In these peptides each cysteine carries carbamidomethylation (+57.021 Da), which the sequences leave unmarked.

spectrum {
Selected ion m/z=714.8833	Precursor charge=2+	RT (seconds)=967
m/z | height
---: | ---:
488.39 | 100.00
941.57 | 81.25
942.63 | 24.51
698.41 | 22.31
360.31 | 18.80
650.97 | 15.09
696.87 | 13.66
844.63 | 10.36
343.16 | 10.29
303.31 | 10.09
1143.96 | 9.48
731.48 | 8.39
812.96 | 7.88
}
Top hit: M[Oxidation]DPQRSPLLEVK, probability 85%; something else, probability 15%
Mods: oxidation on M1
Elemental formula: C61H105N17O20S
Precursor error: +5.5 ppm
Cleavages seen: 2 of 11
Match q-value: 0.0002
Residues whose order the peaks leave open: M1-P3, Q4-S6, P7-K12
Peak labels:
488.39	y4+ or b4+
941.57	y8+ or b8+
698.41	y6+
360.31	b3+
343.16	b3-NH3+
731.48	b6+

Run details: Digestion protease: trypsin. Fragment m/z values are accurate only to about 0.5.